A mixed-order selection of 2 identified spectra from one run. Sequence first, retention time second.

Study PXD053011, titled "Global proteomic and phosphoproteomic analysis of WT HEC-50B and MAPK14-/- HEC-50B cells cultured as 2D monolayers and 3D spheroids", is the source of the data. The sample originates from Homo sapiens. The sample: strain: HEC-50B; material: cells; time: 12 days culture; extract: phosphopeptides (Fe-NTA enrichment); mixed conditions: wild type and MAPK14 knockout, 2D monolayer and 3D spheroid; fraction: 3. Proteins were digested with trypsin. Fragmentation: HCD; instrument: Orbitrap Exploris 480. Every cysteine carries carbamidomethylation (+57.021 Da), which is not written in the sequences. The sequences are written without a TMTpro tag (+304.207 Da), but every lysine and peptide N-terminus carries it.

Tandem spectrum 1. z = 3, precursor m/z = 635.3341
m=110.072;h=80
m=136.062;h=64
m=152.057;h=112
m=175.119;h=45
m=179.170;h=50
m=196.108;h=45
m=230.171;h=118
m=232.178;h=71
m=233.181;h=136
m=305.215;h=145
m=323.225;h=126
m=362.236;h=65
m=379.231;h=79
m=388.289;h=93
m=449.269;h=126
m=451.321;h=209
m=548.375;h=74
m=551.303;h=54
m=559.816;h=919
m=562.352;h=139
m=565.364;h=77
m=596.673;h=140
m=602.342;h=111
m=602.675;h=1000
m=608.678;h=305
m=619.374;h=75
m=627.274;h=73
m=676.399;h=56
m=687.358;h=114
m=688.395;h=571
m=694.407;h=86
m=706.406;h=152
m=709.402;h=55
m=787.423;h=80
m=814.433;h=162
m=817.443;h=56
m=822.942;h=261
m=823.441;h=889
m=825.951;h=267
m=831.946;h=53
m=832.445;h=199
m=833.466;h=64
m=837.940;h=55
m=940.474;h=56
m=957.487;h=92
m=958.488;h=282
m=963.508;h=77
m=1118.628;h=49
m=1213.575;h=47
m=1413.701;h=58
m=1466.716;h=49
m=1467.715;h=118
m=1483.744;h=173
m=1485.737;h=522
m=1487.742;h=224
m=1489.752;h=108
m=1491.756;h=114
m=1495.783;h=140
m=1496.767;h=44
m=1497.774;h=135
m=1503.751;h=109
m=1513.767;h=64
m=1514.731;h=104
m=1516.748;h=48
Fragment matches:
* 451.321 = y1
* 565.364 = y2
* 694.407 = y3
* 1118.628 = y7
* 559.816 = y7^2+
* 362.236 = b1
* 449.269 = b2
* 562.352 = b3
* 619.374 = b4
* 676.399 = y3-H2O
* 551.303 = y7-NH3^2+
* 688.395 = b5-H3PO4
* 602.675 = precursor-H3PO4^3+
* 305.215 = cleaved tag
Sequence: GSLGS(+79.97)PGNRENK
Assignment confidence: confident, 99%
Could also be: none in contention
RT: 33.0 min

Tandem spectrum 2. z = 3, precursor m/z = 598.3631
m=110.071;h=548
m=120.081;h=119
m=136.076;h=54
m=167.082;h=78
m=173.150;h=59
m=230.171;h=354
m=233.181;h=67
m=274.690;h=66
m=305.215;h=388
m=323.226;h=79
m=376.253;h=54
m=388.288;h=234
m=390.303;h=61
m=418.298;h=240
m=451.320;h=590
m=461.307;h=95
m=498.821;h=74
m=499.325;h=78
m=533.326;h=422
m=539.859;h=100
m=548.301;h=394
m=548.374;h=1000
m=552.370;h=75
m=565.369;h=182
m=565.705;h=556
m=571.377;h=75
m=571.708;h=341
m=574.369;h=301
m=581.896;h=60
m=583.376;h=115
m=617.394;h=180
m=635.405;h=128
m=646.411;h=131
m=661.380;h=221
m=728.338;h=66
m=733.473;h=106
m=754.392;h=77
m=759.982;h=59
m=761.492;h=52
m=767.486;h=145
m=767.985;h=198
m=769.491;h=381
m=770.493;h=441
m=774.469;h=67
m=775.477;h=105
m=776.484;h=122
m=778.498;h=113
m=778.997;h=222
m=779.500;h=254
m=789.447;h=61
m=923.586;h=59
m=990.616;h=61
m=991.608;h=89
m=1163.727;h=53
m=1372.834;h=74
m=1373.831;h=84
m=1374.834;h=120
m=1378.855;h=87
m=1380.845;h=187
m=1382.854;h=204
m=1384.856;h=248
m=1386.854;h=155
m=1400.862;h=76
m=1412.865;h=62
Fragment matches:
* 451.320 = y1
* 548.374 = y2
* 274.690 = y2^2+
* 418.298 = b1
* 533.326 = b2
* 646.411 = b3
* 539.859 = b4^2+
* 617.394 = y3-H3PO4
* 581.896 = y5-H3PO4^2+
* 574.369 = b5-H3PO4^2+
* 390.303 = a1
* 565.705 = precursor-H3PO4^3+
* 305.215 = cleaved tag
Sequence: LDLKS(+79.97)PK
Assignment confidence: confident, 99%
Could also be: none in contention
RT: 53.1 min